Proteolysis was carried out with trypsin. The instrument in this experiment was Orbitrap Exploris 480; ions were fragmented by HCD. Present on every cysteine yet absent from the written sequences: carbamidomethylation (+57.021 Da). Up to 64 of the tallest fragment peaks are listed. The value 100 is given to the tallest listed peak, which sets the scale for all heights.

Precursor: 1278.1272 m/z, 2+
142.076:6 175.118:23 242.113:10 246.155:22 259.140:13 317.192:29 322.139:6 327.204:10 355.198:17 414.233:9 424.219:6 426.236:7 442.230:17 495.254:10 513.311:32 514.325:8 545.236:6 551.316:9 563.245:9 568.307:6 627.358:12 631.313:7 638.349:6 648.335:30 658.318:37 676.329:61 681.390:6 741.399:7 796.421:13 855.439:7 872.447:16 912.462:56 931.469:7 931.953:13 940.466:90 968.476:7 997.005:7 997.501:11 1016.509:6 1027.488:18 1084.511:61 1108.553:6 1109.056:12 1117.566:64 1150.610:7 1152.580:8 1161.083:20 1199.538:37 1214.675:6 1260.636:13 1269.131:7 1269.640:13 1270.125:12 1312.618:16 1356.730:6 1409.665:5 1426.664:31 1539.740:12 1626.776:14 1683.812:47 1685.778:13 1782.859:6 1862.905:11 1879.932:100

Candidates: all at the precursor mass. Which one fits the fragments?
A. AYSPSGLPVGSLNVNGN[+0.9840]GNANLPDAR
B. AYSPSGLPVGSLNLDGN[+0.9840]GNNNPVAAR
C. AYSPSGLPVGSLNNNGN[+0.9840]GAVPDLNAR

The answer is B. Matched ions (b and y): 18 for A, 28 for B and 18 for C.

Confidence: 99%
Peak labels: 175.118 = y1, 242.113 = int(PSG), 246.155 = y2, 317.192 = y3, 322.139 = b3, 355.198 = int(PSGL), 513.311 = y5, 545.236 = b6-H2O, 551.316 = int(PSGLPV), 563.245 = b6, 568.307 = int(PVGSLN), 627.358 = y6, 648.335 = a7, 658.318 = b7-H2O, 676.329 = b7, 741.399 = y7, 855.439 = y8, 872.447 = b9, 912.462 = y9, 931.469 = y19-H2O^2+, 931.953 = y19-NH3^2+, 940.466 = y19^2+, 997.005 = y20^2+, 997.501 = y20^2+ 13C, 1016.509 = b11, 1027.488 = y10, 1084.511 = y11, 1108.553 = y23-H2O^2+, 1109.056 = y23-NH3^2+, 1117.566 = y23^2+, 1161.083 = y24^2+, 1199.538 = y12, 1269.131 = precursor-H2O^2+, 1269.640 = precursor-H2O^2+ 13C, 1312.618 = y13, 1356.730 = b14, 1426.664 = y14, 1539.740 = y15, 1626.776 = y16, 1683.812 = y17, 1782.859 = y18, 1862.905 = y19-NH3, 1879.932 = y19